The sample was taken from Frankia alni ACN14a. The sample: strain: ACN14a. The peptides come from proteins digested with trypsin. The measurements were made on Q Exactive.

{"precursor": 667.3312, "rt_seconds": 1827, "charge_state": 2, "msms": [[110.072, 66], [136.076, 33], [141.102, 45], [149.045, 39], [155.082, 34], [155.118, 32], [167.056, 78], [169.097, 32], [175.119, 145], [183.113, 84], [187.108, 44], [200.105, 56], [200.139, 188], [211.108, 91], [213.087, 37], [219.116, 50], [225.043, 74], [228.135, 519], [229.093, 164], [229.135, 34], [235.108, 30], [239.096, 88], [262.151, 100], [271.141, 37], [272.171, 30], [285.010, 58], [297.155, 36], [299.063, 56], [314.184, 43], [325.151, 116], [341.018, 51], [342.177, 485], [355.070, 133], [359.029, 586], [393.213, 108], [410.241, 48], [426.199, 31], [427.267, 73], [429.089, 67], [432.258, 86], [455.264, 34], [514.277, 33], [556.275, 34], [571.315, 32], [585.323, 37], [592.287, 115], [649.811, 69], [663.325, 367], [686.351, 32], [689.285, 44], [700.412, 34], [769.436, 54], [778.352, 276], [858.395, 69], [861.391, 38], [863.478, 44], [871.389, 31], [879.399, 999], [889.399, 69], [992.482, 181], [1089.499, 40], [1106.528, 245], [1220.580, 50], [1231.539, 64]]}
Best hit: INNITDAC(cam)GISR
P(correct): 99%
Monoisotopic mass: 1332.6456 Da | Mass error: +1.7 ppm | Matched intensity: 61% | Bond coverage: 10 of 11 | Protein: HTH-type transcriptional regulator (FRAAL3562, Q0RJV5) | Protein positions: 66-77
Peak annotations: [(879.399, "y8"), (228.135, "b2"), (342.177, "b3"), (663.325, "y6"), (778.352, "y7"), (1106.528, "y10"), (200.139, "a2"), (992.482, "y9"), (229.093, "internal-NN"), (175.119, "y1"), (325.151, "b3-NH3"), (592.287, "y5"), (262.151, "y2"), (211.108, "b2-NH3"), (432.258, "y4"), (427.267, "a4"), (1220.580, "y11"), (314.184, "a3"), (1089.499, "y10-NH3"), (861.391, "y8-H2O"), (455.264, "b4")]